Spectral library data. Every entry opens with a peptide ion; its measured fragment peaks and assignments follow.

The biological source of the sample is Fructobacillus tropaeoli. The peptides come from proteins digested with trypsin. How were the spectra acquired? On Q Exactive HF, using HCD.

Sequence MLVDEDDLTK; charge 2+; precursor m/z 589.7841
> 55.05	3
> 56.05	12
> 60.04	1
> 61.01	3
> 70.07	12
> 72.08	38 <immonium V>
> 74.06	2 <immonium T>
> 84.04	4 <immonium E-H2O>
> 84.08	3 <immonium K-NH3>
> 86.10	33 <immonium L/I>
> 92.19	1
> 101.07	3
> 102.06	3 <immonium E>
> 104.05	2
> 104.05	32 <immonium M>
> 110.07	3
> 120.08	6
> 129.10	6 <y_1-H2O>
> 130.09	3 <y_1-NH3>
> 136.08	12
> 141.10	2
> 143.12	1
> 147.11	5 <y_1>
> 169.10	5
> 169.13	1
> 172.12	22
> 175.12	3
> 177.10	6
> 185.16	8 <internal LV-CO>
> 187.11	1 <internal VD-CO>
> 187.14	2
> 197.13	1
> 205.10	7
> 207.11	14
> 213.16	3 <internal LV>
> 215.10	2 <internal VD>
> 217.14	100 <a_2>
> 229.12	3 <internal DL>
> 230.15	1 <y_2-H2O>
> 235.11	5
> 245.08	3 <internal DE>
> 245.13	30 <b_2>
> 248.16	7 <y_2>
> 258.27	1
> 280.13	1
> 286.14	2
> 298.14	1
> 303.74	7
> 344.20	2 <b_3>
> 360.10	3 <internal DED>
> 361.25	5 <y_3>
> 370.48	1
> 403.18	2
> 408.68	1
> 413.91	1
> 473.32	1
> 475.13	5 <internal DEDD>
> 476.27	4 <y_4>
> 644.34	1
> 715.04	2
> 720.34	2 <y_6>
> 721.36	1
> 812.42	1
> 835.36	4 <y_7>
Probability correct: 0.99

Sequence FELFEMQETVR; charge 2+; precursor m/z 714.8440
> 55.05	3
> 56.05	5
> 70.07	21
> 72.08	46 <immonium V>
> 74.06	5 <immonium T>
> 84.04	6 <immonium E-H2O>
> 84.08	7
> 86.10	93 <immonium L/I>
> 87.06	4
> 101.07	6 <immonium Q>
> 102.06	9 <immonium E>
> 104.05	5 <immonium M>
> 110.07	8
> 115.09	2
> 120.08	98 <immonium F>
> 129.10	8
> 130.09	3
> 136.08	11
> 143.12	3
> 145.10	6
> 147.11	7
> 157.13	3
> 159.08	2
> 159.09	5
> 171.11	5
> 173.09	12
> 173.13	2 <internal TV-CO>
> 175.12	15 <y_1>
> 185.13	3
> 185.17	3
> 186.09	8
> 199.11	2
> 201.09	4
> 201.12	7 <internal TV>
> 213.10	13
> 215.14	5 <internal EL-CO>
> 226.12	4
> 229.12	5
> 231.11	2
> 233.16	17 <internal LF-CO>
> 243.13	4 <internal EL>
> 244.09	5
> 244.13	6
> 249.12	61 <a_2>
> 249.16	6
> 261.16	9 <internal LF>
> 270.18	3
> 272.12	4
> 274.19	3 <y_2>
> 277.12	100 <b_2>
> 277.15	4
> 303.75	3
> 313.19	2
> 345.21	5
> 372.19	3 <b_3-H2O>
> 374.14	2
> 375.23	8 <y_3>
> 390.20	20 <b_3>
> 418.26	2
> 426.20	3
> 504.28	7 <y_4>
> 632.34	10 <y_5>
> 763.38	8 <y_6>
> 892.41	3 <y_7>
Probability correct: 0.99

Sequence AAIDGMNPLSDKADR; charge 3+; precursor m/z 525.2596
> 56.05	2
> 69.07	4
> 70.03	1
> 70.07	12 <immonium P>
> 72.08	11
> 84.04	3
> 84.08	5 <immonium K-NH3>
> 86.10	100 <immonium L/I>
> 87.06	5 <immonium N>
> 88.04	1 <immonium D>
> 101.07	2
> 102.06	4
> 104.05	15 <immonium M>
> 110.07	2
> 113.07	2
> 115.09	19 <a_2>
> 120.08	2
> 129.10	6
> 130.09	2
> 136.08	18
> 143.08	14 <b_2>
> 147.11	4
> 157.13	8 <internal AI-CO>
> 161.07	2 <internal GM-CO>
> 175.12	9 <y_1>
> 183.11	2 <internal LS-H2O>
> 183.15	4 <internal PL-CO>
> 185.13	2 <internal AI>
> 185.17	1
> 189.07	2 <internal GM>
> 201.12	3 <internal LS>
> 207.11	12
> 211.14	3 <internal PL>
> 212.10	2 <internal NP>
> 213.09	2
> 213.16	1
> 216.10	1
> 229.12	4 <internal ID>
> 235.11	2
> 246.09	2 <internal MN>
> 256.17	2 <b_3>
> 286.09	1
> 286.14	4 <internal IDG>
> 290.15	1 <y_2>
> 303.11	1 <internal GMN>
> 303.72	1
> 304.10	4 <internal DGM>
> 323.17	1
> 325.19	1 <internal NPL>
> 326.17	2
> 341.18	1
> 361.18	2 <y_3>
> 418.14	2 <internal DGMN>
> 451.24	4 <y_8++>
> 489.28	3 <y_4>
> 508.26	2 <y_9++>
> 600.41	1
> 602.30	1 <y_11++>
> 604.30	2 <y_5>
> 613.37	1
> 659.81	2 <y_12++>
> 691.33	4 <y_6>
> 815.50	1
> 901.48	1 <y_8>
Probability correct: 0.99

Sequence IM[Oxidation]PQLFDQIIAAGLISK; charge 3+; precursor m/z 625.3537
> 69.07	4
> 70.07	7 <immonium P>
> 72.08	6
> 84.04	5 <immonium Q-NH3>
> 84.08	2 <immonium K-NH3>
> 86.10	100 <immonium L/I>
> 88.04	2 <immonium D>
> 101.07	6 <immonium Q>
> 102.06	1
> 104.05	2 <immonium M>
> 120.08	17 <immonium F>
> 129.07	1 <internal AG>
> 129.10	4 <y_1-H2O>
> 130.09	2 <y_1-NH3>
> 133.06	4
> 136.08	2
> 147.11	3 <y_1>
> 157.13	3 <internal IA-CO>
> 169.13	2
> 171.11	1 <internal GL>
> 173.13	4 <internal IS-CO>
> 180.10	13
> 185.13	3 <internal IA>
> 185.16	2
> 187.14	1
> 197.13	2 <b_2-CH4SO>
> 199.18	3 <internal II-CO>
> 200.10	2 <internal AAG>
> 201.12	2 <internal IS>
> 213.16	2
> 216.14	2 <y_2-H2O>
> 226.12	7 <internal PQ>
> 227.18	1 <internal II>
> 229.15	2
> 233.16	1
> 234.14	8 <y_2>
> 242.15	3 <internal QL>
> 244.09	6 <internal DQ>
> 251.10	1
> 261.13	7 <b_2>
> 263.10	6 <internal FD>
> 284.20	2 <internal GLI>
> 285.19	3
> 303.74	5
> 313.19	7 <internal IAAG>
> 339.20	7 <internal PQL>
> 347.23	5 <y_3>
> 355.23	2 <internal QII>
> 357.17	2 <internal DQI>
> 391.16	2 <internal FDQ>
> 398.28	3
> 426.27	5 <internal QIIA>
> 460.31	1 <y_4>
> 486.23	3
> 517.34	5 <y_5>
> 539.36	1
> 588.37	7 <y_6>
> 597.30	1
> 599.32	7 <b_5>
> 601.30	3 <internal PQLFD>
> 659.41	11 <y_7>
> 729.36	1 <b_6-NH3>
> 746.39	1 <b_6>
> 772.49	6 <y_8>
Probability correct: 0.99